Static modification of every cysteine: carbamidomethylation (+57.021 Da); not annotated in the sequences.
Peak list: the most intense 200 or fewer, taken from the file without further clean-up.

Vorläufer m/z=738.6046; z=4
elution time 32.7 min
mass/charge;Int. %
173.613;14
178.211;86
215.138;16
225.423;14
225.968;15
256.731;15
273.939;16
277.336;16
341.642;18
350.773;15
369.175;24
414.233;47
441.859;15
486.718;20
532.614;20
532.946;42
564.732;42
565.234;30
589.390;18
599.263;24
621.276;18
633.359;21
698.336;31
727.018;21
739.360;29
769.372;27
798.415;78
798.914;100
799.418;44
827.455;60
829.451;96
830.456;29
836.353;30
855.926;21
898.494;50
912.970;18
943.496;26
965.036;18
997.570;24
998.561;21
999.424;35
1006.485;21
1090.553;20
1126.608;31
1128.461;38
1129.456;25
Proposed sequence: TPYHYSSYELDPAAETEVAPQTEKPK
Assignment confidence: 90%
PTMs: none; Formula: C132H195N31O46; Calculated mass: 2950.3872 Da; Precursor mass error: +0.7 ppm; Bond coverage: 9 of 25; Protein match: Carbamoyl phosphate synthase large chain (carB, A0QWS5); Protein positions: 542-567; Organism: Mycolicibacterium smegmatis
Interpreted peaks: y7 = 827.455, y7^2 = 414.233, y8 = 898.494, y9 = 997.570, y10 = 1126.608, y15^2 = 798.415, y15^3 = 532.614, y16^2 = 855.926, b7 = 836.353, b8 = 999.424, b9 = 1128.461, b9^2 = 564.732, b10^2 = 621.276, int. PAAE = 369.175, int. PAAETE = 599.263, b9^2 isotope = 565.234, y15^2 isotope = 798.914, y15^2 2nd isotope = 799.418, b9 isotope = 1129.456

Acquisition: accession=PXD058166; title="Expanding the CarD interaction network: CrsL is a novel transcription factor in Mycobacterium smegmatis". The analysed material came from Mycolicibacterium smegmatis. Sample conditions: material: cells; genotype: wild type (untagged); time: stationary phase (24 h); medium: Middlebrook 7H9 with 0.2% glycerol and 0.05% Tween 80; extract: anti-FLAG immunoprecipitation eluate. Digestion: trypsin. MS/MS on Orbitrap Fusion Lumos, fragmentation by HCD.